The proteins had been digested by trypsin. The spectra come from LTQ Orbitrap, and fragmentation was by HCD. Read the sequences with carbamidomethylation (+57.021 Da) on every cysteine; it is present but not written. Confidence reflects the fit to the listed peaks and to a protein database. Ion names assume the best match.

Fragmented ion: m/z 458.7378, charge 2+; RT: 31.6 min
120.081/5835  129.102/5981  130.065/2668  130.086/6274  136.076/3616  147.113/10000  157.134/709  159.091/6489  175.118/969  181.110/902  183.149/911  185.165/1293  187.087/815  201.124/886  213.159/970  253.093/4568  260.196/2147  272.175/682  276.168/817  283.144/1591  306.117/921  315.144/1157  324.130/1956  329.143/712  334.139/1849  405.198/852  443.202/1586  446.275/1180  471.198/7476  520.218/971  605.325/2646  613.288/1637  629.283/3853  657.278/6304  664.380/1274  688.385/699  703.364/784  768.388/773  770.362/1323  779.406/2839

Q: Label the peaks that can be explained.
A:
mz,ion
147.113,y1 +K
260.196,y2 +L
664.380,y5 +AWF
779.406,y6 +D
253.093,b2 +HD
324.130,b3 +A
657.278,b5 +WF
329.143,b5^2
770.362,b6 +L
129.102,y1-18
130.086,y1-17
306.117,b3-18
629.283,a5
520.218,internal DAWF
120.081,Imm-F
159.091,Imm-W

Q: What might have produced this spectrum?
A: HDAWFLK (confidence 0.90)

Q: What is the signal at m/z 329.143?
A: The ion b5^2 accounts for m/z 329.143: the first 5 residues (HDAWF), charge 2+.

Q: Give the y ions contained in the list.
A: y1, y2, y5 and y6.

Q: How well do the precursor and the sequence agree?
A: We calculate m/z 458.7374, so the error is +0.8 ppm.

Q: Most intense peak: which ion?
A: The peak at m/z 147.113 is y1: the last residue (K), charge 1+.